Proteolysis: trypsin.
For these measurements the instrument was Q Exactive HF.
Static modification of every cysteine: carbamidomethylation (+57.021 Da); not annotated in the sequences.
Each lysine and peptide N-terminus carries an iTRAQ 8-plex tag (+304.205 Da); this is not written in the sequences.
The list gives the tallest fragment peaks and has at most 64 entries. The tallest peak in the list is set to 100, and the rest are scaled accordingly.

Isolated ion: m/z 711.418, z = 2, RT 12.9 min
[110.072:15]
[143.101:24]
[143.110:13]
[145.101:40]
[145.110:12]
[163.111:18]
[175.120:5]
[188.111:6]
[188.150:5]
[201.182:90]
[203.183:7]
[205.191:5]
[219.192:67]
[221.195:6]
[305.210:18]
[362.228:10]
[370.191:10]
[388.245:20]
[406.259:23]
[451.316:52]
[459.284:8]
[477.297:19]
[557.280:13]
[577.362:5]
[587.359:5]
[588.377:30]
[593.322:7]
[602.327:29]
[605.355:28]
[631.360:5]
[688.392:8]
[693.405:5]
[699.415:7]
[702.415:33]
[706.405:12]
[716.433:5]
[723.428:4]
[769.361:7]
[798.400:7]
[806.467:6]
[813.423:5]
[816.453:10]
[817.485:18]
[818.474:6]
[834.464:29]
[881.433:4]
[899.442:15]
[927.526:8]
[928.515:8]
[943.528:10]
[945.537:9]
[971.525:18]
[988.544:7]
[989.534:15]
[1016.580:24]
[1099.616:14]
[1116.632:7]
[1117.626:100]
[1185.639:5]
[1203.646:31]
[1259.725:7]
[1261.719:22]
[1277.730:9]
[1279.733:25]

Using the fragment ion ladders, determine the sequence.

The precursor m/z of 711.418 at charge 2+ translates to a neutral mass of 1420.821 Da.

Series: y; read from: C-terminus; start: water plus a proton (19.018):
y1 451.316: +432.298 = K(+304.21)
y2 588.377: +137.061 = H
y3 716.433: +128.056 = Q
y4 817.485: +101.052 = T
y5 945.537: +128.052 = Q
y6 1016.580: +71.043 = A
Subtracting the last y ion from MH+: 405.25 = T with the terminal +304.21

b series, N-terminal residue first, counted from a proton (1.007):
b1 406.259: +405.252 = T with the terminal +304.21
b2 477.297: +71.038 = A
b3 605.355: +128.058 = Q
b4 706.405: +101.050 = T
b5 834.464: +128.059 = Q
b6 971.525: +137.061 = H
Taking water and the last b ion from MH+ leaves 432.29 = K(+304.21)

The sequence assigned to this spectrum is TAQTQHK, and its computed mass is 1420.825 Da.

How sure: confident, 99%
What each peak is: 110.072: imm H | 305.210: whole tag | 406.259: b1 | 451.316: y1 | 459.284: b2-18 | 477.297: b2 | 577.362: a3 | 588.377: y2 | 605.355: b3 | 688.392: b4-18 | 699.415: y3-17 | 702.415: prec-18^2+ | 706.405: b4 | 716.433: y3 | 806.467: a5 | 816.453: b5-18 | 817.485: y4 | 834.464: b5 | 927.526: y5-18 | 928.515: y5-17 | 943.528: a6 | 945.537: y5 | 971.525: b6 | 1016.580: y6